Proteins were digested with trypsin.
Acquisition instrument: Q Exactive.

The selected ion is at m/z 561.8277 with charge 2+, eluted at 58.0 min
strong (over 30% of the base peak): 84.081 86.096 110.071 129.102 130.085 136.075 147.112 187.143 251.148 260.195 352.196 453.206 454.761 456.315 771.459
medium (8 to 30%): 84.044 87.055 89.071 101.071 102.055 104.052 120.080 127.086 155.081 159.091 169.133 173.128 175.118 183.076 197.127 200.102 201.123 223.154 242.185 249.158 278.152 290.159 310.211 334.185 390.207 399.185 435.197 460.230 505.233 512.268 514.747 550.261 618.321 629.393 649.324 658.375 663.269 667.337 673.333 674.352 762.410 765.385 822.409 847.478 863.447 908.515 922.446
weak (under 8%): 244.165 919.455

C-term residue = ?
Lysine, written K.

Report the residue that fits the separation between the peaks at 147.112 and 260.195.
The difference is 113.083, which corresponds to leucine or isoleucine (L/I), residue mass 113.084.

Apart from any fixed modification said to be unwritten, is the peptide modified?
Negative.

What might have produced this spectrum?
TIHLSDPVLK
Estimated probability: 0.99

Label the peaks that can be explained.
- y1, 147.112
- y2, 260.195
- y4, 456.315
- y6, 658.375
- y7, 771.459
- y8, 908.515
- y8++, 454.761
- b3, 352.196
- b6, 667.337
- y1-H2O, 129.102
- y1-NH3, 130.085
- y2-H2O, 242.185
- b2-H2O, 197.127
- b3-H2O, 334.185
- b6-H2O, 649.324
- a2, 187.143
- int. LS-CO, 173.128
- int. LS, 201.123
- int. IH-CO, 223.154
- int. IH, 251.148
- int. PVL, 310.211
- int. SDPV, 399.185
- int. HLSD, 453.206
- imm K-NH3, 84.081
- imm L/I, 86.096
- imm H, 110.071

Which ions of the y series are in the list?
y1, y2, y4, y6, y7 and y8.

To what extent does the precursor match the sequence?
The theoretical m/z is 561.8295, which gives an error of -3.2 ppm.

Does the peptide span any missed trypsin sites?
No.

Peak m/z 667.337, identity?
m/z 667.337 represents b6, namely the first 6 residues (TIHLSD), charge 1+.